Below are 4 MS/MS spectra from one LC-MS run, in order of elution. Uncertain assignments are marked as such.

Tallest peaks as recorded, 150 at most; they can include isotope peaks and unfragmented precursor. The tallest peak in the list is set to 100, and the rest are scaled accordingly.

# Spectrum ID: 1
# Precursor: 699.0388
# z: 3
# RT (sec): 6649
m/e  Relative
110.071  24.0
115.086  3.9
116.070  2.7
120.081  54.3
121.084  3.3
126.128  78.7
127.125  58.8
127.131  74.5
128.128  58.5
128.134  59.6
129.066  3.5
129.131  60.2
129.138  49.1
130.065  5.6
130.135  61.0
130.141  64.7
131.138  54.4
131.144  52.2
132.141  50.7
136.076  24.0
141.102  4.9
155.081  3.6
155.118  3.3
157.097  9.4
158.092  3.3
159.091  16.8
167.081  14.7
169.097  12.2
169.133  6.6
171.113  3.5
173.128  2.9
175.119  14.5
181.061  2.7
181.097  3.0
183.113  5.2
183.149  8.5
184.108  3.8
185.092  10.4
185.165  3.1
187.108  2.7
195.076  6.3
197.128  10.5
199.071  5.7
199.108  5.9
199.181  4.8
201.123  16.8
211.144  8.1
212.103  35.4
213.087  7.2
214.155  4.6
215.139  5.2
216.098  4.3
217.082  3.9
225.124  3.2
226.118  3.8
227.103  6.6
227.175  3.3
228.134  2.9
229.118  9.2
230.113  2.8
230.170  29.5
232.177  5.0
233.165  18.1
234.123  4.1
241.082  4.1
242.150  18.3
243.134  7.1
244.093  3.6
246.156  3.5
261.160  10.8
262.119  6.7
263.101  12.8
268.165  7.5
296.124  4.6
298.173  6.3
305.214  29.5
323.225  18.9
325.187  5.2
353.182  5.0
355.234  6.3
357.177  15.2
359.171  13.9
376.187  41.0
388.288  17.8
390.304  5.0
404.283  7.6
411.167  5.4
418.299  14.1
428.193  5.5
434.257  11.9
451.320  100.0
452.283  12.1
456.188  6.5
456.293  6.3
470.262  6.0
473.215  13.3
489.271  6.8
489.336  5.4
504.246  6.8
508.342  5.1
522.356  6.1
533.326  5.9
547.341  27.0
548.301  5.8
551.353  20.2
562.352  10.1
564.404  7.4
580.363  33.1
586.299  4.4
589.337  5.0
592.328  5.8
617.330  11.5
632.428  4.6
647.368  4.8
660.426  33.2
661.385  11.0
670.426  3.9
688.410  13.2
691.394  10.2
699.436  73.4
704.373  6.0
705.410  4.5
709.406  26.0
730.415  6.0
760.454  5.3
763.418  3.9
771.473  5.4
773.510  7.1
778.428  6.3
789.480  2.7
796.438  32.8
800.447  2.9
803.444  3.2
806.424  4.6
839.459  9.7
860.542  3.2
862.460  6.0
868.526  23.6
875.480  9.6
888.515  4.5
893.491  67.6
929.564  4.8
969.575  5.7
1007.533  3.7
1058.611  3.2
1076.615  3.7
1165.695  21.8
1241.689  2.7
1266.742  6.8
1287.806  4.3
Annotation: immonium F (120.081) | immonium F iso1 (121.084) | reporter ion (126.128) | reporter ion (127.125) | reporter ion (127.131) | reporter ion (128.128) | reporter ion (128.134) | reporter ion (129.131) | reporter ion (129.138) | reporter ion (130.135) | reporter ion (130.141) | reporter ion (131.138) | reporter ion (131.144) | reporter ion (132.141) | a2 (233.165) | b2 (261.160) | tag ion (305.214) | internal LPN (325.187) | internal LQL (355.234) | internal DLQ (357.177) | internal PNF (359.171) | b3 (376.187) | y1 (451.320) | internal DLQL (470.262) | internal PNFN (473.215) | b4 (489.271) | internal FDLQ (504.246) | y2-H2O (562.352) | y2 (580.363) | a5 (589.337) | b5 (617.330) | y3-H2O (691.394) | y3 (709.406) | b6 (730.415) | y4-H2O (778.428) | y4 (796.438) | y5-H2O (875.480) | y5 (893.491) | y6 (1007.533)
Candidate: IFDLQLPNFNPSEEK[TMTpro], probability 99%
Cleavages seen: 11 of 14 | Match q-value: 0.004

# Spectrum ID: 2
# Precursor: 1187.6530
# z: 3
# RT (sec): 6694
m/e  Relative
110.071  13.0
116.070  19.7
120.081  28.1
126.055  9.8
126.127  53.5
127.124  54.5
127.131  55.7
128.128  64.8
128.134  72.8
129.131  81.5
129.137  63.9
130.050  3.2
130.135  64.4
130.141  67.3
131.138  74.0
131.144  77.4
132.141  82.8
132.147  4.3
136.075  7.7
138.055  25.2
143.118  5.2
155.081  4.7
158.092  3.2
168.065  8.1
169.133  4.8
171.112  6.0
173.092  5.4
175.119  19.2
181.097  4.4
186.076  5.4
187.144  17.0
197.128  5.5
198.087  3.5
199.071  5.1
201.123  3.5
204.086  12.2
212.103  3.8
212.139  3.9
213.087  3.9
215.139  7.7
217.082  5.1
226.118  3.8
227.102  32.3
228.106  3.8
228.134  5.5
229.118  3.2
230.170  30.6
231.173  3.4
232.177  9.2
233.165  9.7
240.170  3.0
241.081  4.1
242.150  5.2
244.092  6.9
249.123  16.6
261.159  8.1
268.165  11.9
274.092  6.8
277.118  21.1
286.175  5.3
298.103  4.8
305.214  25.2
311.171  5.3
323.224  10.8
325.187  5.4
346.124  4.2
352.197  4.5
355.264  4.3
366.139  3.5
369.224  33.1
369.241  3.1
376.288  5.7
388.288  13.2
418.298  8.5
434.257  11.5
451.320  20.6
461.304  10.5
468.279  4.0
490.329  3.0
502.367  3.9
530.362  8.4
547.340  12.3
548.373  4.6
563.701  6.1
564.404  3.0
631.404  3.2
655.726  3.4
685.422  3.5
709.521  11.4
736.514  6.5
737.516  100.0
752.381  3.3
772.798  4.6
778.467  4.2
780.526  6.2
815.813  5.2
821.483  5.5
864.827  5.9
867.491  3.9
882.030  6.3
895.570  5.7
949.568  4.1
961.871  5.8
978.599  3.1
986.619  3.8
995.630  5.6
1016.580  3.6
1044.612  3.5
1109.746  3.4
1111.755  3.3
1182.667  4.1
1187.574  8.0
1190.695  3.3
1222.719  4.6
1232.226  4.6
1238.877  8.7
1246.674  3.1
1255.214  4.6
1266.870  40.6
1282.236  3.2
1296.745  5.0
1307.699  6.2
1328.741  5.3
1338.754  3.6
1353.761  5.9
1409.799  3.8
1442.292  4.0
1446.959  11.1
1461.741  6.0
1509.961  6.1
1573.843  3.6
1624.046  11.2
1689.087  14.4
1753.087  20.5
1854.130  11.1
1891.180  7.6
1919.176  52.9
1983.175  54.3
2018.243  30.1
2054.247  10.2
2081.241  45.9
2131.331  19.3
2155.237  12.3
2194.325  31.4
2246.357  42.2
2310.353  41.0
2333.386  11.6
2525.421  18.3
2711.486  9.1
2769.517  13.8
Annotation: y1 (116.070) | immonium F (120.081) | reporter ion (126.127) | reporter ion (127.124) | reporter ion (127.131) | reporter ion (128.128) | reporter ion (128.134) | reporter ion (129.131) | reporter ion (129.137) | reporter ion (130.135) | reporter ion (130.141) | reporter ion (131.138) | reporter ion (131.144) | reporter ion (132.141) | reporter ion (132.147) | y2-H2O (227.102) | y2-H2O iso1 (228.106) | internal GGL (228.134) | internal GLA (242.150) | internal EGG (244.092) | internal LAT-H2O (268.165) | internal LAT (286.175) | tag ion (305.214) | internal SEE (346.124) | a1 (709.521) | b1 (737.516) | internal PK[TMTpro]PM[Oxidation]LE (1016.580) | a3 (1238.877) | b14-NH3^2+ (1255.214) | b3 (1266.870) | b5-CH4SO (1446.959) | b6 (1624.046) | b7-CH4SO (1689.087) | b7 (1753.087) | b8 (1854.130) | b9-CH4SO (1919.176) | b9 (1983.175) | b10-CH4SO (2018.243) | b11-CH4SO (2131.331) | b12-CH4SO (2246.357) | b12 (2310.353) | b13-CH4SO (2333.386) | b17 (2769.517)
Candidate: [TMTpro]-K[TMTpro]PK[TMTpro]PM[Oxidation]LETEVLDSEEGGLATIFEP selected as M+2, probability 65%; alternatively [TMTpro]-K[TMTpro]PK[TMTpro]P[Oxidation]MLETEVLDSEEGGLATIFEP selected as M+2, probability 10%

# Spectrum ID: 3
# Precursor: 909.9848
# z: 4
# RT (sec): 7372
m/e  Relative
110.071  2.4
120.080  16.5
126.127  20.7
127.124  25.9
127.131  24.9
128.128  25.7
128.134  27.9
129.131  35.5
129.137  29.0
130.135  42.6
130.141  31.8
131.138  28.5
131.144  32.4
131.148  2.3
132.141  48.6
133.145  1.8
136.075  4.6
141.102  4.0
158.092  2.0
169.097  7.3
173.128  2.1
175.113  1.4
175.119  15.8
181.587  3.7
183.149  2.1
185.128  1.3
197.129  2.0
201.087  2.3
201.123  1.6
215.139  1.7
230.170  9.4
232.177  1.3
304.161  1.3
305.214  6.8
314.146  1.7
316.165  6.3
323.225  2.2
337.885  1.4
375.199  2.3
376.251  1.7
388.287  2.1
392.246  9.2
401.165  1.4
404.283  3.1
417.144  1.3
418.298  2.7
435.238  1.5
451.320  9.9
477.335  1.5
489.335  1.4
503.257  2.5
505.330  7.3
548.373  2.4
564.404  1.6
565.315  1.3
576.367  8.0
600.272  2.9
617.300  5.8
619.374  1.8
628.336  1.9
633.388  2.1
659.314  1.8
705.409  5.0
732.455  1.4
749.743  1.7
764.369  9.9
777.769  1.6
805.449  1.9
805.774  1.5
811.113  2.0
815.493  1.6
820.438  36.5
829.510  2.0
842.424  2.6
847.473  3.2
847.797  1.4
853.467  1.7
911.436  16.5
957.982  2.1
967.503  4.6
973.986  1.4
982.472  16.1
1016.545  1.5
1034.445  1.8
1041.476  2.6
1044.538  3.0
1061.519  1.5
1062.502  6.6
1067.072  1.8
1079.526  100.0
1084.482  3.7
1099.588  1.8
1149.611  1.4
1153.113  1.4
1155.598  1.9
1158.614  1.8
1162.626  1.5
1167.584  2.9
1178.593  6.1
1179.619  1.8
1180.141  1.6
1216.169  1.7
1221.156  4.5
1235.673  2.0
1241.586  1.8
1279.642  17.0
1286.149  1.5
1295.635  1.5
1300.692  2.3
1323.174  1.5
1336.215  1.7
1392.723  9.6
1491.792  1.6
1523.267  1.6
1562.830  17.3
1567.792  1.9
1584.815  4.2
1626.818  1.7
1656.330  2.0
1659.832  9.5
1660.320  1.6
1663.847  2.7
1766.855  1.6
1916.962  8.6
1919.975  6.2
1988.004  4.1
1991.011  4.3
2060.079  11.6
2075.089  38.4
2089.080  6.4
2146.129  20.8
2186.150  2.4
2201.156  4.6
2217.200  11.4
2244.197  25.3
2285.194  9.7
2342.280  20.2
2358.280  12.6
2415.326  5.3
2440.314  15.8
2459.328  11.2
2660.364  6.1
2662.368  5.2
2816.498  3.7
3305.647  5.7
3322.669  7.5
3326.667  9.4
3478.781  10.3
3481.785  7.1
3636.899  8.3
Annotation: immonium F (120.080) | reporter ion (126.127) | reporter ion (127.124) | reporter ion (127.131) | reporter ion (128.128) | reporter ion (128.134) | reporter ion (129.131) | reporter ion (129.137) | reporter ion (130.135) | reporter ion (130.141) | reporter ion (131.138) | reporter ion (131.144) | reporter ion (131.148) | reporter ion (132.141) | reporter ion (133.145) | internal PA-CO (141.102) | y1-NH3 (158.092) | internal PA (169.097) | internal TV-CO (173.128) | y1 (175.119) | internal LA (185.128) | internal VP (197.129) | internal AE (201.087) | internal TV (201.123) | internal IT (215.139) | y2 (304.161) | tag ion (305.214) | internal NQA (314.146) | internal PAF (316.165) | y3 (375.199) | b1 (392.246) | a2 (477.335) | y4 (503.257) | b2 (505.330) | a3 (548.373) | b3 (576.367) | y5-NH3 (600.272) | y5 (617.300) | b4 (705.409) | y6 (764.369) | b5 (820.438) | b6 (967.503) | y8 (982.472) | y9-H2O (1061.519) | y9-NH3 (1062.502) | y9 (1079.526) | b8 (1167.584) | y10 (1178.593) | b17-H2O^2+ (1221.156) | y19^2+ (1235.673) | y11 (1279.642) | b9 (1295.635) | y13 (1491.792) | y14 (1562.830) | b13 (2075.089) | b14 (2146.129) | y18 (2342.280) | b16 (2358.280) | b17 (2459.328) | p (3636.899)
Candidate: [TMTpro]-SLAEDFAEQPIK[TMTpro]DAVITVPAFFNQAER with a sodium ion in place of a proton (+21.982 Da) (unlocalised), probability 90%

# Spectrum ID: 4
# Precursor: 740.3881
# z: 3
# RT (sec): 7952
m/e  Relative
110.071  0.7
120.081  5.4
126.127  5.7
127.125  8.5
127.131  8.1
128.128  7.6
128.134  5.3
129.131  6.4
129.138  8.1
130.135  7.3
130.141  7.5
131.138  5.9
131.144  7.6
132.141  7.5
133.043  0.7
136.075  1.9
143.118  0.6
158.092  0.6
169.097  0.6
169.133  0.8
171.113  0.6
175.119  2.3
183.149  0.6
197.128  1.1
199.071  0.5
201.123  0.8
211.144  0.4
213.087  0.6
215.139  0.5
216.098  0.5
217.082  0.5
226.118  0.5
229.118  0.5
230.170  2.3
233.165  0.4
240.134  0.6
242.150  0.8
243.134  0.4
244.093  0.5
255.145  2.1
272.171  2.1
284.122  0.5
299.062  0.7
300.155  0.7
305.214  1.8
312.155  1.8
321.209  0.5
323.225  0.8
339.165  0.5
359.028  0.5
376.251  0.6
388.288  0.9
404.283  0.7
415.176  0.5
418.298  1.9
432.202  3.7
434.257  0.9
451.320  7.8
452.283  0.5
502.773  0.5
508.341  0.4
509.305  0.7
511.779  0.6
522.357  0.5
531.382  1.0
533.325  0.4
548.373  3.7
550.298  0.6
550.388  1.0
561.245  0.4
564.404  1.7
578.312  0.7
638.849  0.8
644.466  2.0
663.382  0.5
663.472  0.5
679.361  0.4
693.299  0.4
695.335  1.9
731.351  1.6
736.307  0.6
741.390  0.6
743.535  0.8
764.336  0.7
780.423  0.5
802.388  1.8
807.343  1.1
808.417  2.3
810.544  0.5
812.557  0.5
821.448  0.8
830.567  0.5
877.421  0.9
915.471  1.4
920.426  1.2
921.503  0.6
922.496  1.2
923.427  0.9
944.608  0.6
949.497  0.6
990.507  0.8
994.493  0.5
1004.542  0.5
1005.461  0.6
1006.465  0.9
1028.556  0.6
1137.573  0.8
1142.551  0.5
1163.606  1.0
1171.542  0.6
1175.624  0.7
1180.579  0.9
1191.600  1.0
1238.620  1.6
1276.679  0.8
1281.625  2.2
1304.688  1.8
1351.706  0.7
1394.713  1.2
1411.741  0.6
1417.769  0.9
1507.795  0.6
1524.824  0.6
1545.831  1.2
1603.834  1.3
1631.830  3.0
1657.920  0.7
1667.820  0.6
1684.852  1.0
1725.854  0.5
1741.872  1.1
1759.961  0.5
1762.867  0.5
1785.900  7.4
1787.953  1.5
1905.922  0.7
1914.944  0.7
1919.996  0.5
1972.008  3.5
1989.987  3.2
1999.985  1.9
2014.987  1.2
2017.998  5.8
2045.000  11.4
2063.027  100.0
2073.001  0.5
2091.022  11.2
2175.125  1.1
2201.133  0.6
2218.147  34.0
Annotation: no assignments
Candidate: none found

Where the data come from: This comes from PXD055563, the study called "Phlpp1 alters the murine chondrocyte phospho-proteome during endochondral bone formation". Sample from Mus musculus. Protease: trypsin. The instrument was Orbitrap Fusion Lumos.